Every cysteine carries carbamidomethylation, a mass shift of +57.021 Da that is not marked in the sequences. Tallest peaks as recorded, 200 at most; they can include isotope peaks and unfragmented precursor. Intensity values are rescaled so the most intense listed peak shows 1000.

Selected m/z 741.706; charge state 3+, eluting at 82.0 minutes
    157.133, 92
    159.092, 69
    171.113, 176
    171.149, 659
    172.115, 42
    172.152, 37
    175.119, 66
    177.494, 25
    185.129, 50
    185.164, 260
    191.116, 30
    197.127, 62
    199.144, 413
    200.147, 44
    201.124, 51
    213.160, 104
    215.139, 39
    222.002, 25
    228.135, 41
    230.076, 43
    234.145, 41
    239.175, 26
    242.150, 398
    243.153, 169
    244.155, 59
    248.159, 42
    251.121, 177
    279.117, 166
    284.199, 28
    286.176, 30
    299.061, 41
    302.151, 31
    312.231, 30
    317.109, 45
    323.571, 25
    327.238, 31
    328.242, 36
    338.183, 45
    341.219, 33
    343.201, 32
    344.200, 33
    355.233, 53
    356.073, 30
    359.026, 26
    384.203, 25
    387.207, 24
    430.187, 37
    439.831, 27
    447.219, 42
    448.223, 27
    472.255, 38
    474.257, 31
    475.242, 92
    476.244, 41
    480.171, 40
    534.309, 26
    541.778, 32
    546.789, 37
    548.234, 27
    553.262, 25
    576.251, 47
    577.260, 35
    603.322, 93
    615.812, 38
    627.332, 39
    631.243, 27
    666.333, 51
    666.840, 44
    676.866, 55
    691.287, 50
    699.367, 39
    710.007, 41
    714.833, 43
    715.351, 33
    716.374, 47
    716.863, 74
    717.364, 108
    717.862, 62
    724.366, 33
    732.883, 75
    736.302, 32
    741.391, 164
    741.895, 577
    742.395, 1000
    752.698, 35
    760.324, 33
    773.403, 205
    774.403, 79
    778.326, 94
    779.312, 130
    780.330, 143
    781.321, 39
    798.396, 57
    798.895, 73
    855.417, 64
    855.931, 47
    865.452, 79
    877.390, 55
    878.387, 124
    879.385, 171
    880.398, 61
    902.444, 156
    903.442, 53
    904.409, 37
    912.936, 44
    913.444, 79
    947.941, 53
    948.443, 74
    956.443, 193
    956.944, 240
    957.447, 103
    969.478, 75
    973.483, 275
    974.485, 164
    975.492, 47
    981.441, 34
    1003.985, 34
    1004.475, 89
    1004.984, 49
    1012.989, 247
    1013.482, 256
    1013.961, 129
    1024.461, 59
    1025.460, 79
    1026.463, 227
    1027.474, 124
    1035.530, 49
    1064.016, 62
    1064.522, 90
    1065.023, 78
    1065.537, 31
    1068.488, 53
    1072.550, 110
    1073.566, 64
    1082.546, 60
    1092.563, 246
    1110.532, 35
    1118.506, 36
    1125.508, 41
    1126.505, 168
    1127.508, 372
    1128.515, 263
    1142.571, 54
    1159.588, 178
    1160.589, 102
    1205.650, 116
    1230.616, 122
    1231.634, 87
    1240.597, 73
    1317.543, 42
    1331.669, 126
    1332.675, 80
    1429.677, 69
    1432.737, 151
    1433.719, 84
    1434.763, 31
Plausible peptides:
#1 VVLSDNYTTASVAEGLQHYR | 99%
PTMs: none
Chemical formula: C97H151N27O33
Theoretical neutral mass: 2222.0968 Da
Observed mass: 2222.096 Da
Fragment ions:
  171.149 a2
  199.144 b2
  973.483 y8
  1013.482 y18++ isotope
  1012.989 y18++
  956.944 y17++ isotope
  773.403 y6
  956.443 y17++
  1159.588 y10
  974.485 y8 isotope
  902.444 y7
  1432.737 y13
  1331.669 y12
  1230.616 y11
  1072.550 y9
  717.364 y13++ isotope
  957.447 y17++ 2nd isotope
  1160.589 y10 isotope
  475.242 y3
  1064.522 b10
  1004.475 y18-NH3++
  1332.675 y12 isotope
  774.403 y6 isotope
  913.444 y16++ isotope
  716.863 y13++
  948.443 y17-NH3++ isotope
  798.895 y14++ isotope
  175.119 y1
  855.417 y15++
  717.862 y13++ 2nd isotope
  798.396 y14++
  1142.571 y10-NH3
  903.442 y7 isotope
  947.941 y17-NH3++
  666.333 y12++
  1004.984 y18-NH3++ isotope
  716.374 y5
  975.492 y8 2nd isotope
  338.183 y2
  317.109 internal SDN
  666.840 y12++ isotope
  912.936 y16++
  200.147 b2 isotope
  476.244 y3 isotope
  480.171 internal SDNY
  699.367 y5-NH3
  615.812 y11++
  904.409 y16-NH3++
  172.152 a2 isotope
  1003.985 y18-H2O++
  302.151 y4++
  312.231 b3
  387.207 y6++
Probable co-eluting peptide: GLAITFVSDENDAK, 2+, precursor 740.37. Ions: b2 171.113, b3 242.150, b4 355.233, y4 447.219, y6 691.287, y7 778.326, y8 877.390, y9 1024.461, y10 1125.508

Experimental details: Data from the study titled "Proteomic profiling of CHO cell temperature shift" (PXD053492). The sample derives from Cricetulus griseus. The sample: strain: CHO-K1 (monoclonal antibody producing); material: cells; medium: SFM-II; treatment: temperature shift to 31 °C. Proteins were subjected to digestion with trypsin. The fragmentation method was HCD, and the measurements were made on Orbitrap Eclipse.